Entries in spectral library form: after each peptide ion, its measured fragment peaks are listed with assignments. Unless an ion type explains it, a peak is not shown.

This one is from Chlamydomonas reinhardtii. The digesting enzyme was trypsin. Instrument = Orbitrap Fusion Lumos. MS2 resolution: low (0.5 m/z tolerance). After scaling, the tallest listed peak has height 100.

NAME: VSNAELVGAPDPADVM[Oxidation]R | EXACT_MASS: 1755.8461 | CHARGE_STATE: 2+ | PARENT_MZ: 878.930
MZ & rel. int. & assignment \\
175.17 & 17 & y1 \\
273.17 & 19 & a3 \\
301.11 & 15 & b3 \\
372.18 & 18 & b4 \\
421.24 & 19 & y3 \\
484.24 & 14 & b5-NH3 \\
501.27 & 20 & b5 \\
596.31 & 14 & b6-H2O \\
597.30 & 14 & b6-NH3 \\
614.27 & 23 & b6 \\
704.40 & 100 & y6 \\
705.43 & 26 & y6 iso1 \\
916.51 & 45 & y8 \\
917.45 & 19 & y8 iso1 \\
1044.57 & 49 & y10 \\
1045.51 & 14 & y10 iso1 \\
Confidence: 99%

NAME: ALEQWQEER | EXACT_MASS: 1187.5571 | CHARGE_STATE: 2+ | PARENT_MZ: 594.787
MZ & rel. int. & assignment \\
157.16 & 95 & a2 or y1-H2O \\
159.09 & 12 & W immonium \\
175.17 & 20 & y1 \\
185.11 & 47 & b2 \\
304.25 & 27 & y2 \\
314.22 & 8 & b3 \\
429.26 & 12 & y6-H2O++ \\
433.24 & 25 & y3 \\
434.17 & 6 & y3 iso1 \\
543.24 & 6 & y4-H2O \\
544.27 & 17 & y4-NH3 \\
545.33 & 5 & y4-NH3 iso1 \\
561.27 & 47 & y4 \\
562.27 & 13 & y4 iso1 \\
747.40 & 100 & y5 \\
748.40 & 35 & y5 iso1 \\
857.44 & 9 & y6-H2O or a7 \\
858.42 & 25 & y6-NH3 \\
859.46 & 10 & y6-NH3 iso1 \\
875.47 & 60 & y6 \\
876.47 & 28 & y6 iso1 \\
986.49 & 16 & y7-H2O or a8 \\
1004.53 & 77 & y7 \\
1005.54 & 40 & y7 iso1 \\
Confidence: 99%